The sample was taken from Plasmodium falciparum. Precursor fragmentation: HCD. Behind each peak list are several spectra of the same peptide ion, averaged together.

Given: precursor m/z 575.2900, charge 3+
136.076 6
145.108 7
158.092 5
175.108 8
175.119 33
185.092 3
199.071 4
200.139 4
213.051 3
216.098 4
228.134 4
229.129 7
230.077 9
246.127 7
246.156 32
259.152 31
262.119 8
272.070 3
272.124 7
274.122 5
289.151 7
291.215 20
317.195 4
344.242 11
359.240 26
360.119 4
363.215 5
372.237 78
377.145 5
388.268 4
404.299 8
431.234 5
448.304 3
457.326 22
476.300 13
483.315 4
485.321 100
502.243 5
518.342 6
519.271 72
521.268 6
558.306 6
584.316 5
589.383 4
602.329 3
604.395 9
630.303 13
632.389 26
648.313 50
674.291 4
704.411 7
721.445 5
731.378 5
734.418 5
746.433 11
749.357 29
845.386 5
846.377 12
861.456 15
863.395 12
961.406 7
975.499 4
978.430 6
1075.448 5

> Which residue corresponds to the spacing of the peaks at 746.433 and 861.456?
Measured gap 115.023 versus residue mass 115.027: a match to aspartate (D).

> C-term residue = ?
R (arginine).

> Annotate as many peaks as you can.
y1 (175.119), y2 (246.156), y3 (359.240), y4 (519.271), y5 (648.313), y6 (749.357), y8 (978.430), b1 (259.152), b2 (372.237), b3 (485.321), b4 (632.389), b5 (746.433), b6 (861.456), b7 (975.499), y1-NH3 (158.092), y2-NH3 (229.129), y4-NH3 (502.243), y5-H2O (630.303), y7-H2O (845.386), y7-NH3 (846.377), y8-NH3 (961.406), y9-NH3 (1075.448), a2 (344.242), a3 (457.326), a4 (604.395), int NT (216.098), int ND (230.077), int C[+57.0215]L-CO (246.127), int FN (262.119), int C[+57.0215]L (274.122), int FND (377.145), tag ion (145.108)

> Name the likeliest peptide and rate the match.
[+144.1021]-NLLFNDNTEC[+57.0215]LAR
Match probability: 99%

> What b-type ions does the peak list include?
b1, b2, b3, b4, b5, b6 and b7.

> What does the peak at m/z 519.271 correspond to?
You are looking at y4 at m/z 519.271, which corresponds to the last 4 residues (CLAR), charge 1+.

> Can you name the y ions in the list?
y1, y2, y3, y4, y5, y6 and y8.